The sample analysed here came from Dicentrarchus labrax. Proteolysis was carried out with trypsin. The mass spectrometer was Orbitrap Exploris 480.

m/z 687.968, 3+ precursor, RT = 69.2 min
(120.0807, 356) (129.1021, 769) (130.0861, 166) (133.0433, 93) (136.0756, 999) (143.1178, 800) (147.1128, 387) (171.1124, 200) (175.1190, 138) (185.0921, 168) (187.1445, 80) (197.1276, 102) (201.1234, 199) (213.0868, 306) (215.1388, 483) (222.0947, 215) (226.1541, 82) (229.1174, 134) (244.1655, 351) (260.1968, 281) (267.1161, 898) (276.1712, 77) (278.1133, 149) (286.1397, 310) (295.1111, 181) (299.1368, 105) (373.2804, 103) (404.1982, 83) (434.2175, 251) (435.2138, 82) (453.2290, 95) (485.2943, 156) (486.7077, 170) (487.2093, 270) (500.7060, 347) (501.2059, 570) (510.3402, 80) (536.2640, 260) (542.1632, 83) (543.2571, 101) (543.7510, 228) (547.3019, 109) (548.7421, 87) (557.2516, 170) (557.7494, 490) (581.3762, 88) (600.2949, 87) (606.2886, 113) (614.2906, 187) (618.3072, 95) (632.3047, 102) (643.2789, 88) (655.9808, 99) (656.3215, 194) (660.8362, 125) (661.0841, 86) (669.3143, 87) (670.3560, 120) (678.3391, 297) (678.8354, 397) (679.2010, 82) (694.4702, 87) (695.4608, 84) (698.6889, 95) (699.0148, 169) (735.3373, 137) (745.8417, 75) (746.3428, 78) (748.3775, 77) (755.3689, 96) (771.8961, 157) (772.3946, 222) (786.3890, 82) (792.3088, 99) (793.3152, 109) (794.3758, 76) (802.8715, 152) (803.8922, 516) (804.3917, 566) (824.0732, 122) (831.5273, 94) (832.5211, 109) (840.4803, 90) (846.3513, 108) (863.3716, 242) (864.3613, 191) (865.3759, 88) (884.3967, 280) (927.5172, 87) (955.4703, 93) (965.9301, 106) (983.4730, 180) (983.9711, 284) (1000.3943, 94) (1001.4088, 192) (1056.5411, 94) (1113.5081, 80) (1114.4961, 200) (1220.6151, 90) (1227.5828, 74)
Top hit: MYYNVEYTIQETTC(cam)PK plus a sodium ion in place of a proton (+21.982 Da), site not determined
Confidence: medium, 75%
Peak labels: 129.1021 [y1-H2O] | 130.0861 [y1-NH3] | 133.0433 [Imm-C(cam)] | 136.0756 [Imm-Y] | 147.1128 [y1] | 226.1541 [y2-H2O] | 244.1655 [y2] | 267.1161 [a2] | 295.1111 [b2] | 404.1982 [y3] | 606.2886 [y5] | 745.8417 [y12²⁺] | 746.3428 [y12²⁺+i] | 802.8715 [y13²⁺] | 884.3967 [y14²⁺] | 965.9301 [y15²⁺]